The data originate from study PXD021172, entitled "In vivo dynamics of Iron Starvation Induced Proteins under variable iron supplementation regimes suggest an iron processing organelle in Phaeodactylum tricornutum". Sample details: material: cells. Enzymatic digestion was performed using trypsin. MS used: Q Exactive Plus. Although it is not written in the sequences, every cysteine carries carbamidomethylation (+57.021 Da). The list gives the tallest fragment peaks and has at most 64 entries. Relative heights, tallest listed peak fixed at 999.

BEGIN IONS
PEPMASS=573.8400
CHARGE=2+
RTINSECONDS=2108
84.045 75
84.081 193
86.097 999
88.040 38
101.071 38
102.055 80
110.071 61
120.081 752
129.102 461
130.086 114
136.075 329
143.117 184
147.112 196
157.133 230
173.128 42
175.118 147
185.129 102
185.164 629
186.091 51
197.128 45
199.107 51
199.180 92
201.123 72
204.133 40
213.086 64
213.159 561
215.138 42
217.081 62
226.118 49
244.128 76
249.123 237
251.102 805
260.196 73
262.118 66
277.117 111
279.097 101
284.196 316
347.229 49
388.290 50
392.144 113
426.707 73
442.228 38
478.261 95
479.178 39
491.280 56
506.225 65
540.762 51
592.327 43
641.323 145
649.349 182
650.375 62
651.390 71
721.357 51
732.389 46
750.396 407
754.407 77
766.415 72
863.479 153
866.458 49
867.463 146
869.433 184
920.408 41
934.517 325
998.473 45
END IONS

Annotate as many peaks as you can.
84.081 [immonium K-NH3], 86.097 [immonium L/I], 129.102 [y1-H2O], 130.086 [y1-NH3], 147.112 [y1], 157.133 [LA-CO internal], 173.128 [SL-CO internal], 185.129 [LA internal], 185.164 [a2], 197.128 [IT-H2O internal], 201.123 [SL internal], 213.159 [b2], 215.138 [IT internal], 260.196 [y2], 284.196 [b3], 347.229 [y3], 491.280 [y5], 592.327 [y6], 649.349 [y7], 732.389 [y8-H2O], 750.396 [y8], 863.479 [y9], 934.517 [y10]

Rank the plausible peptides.
  VLAITGTGSSLK | 0.99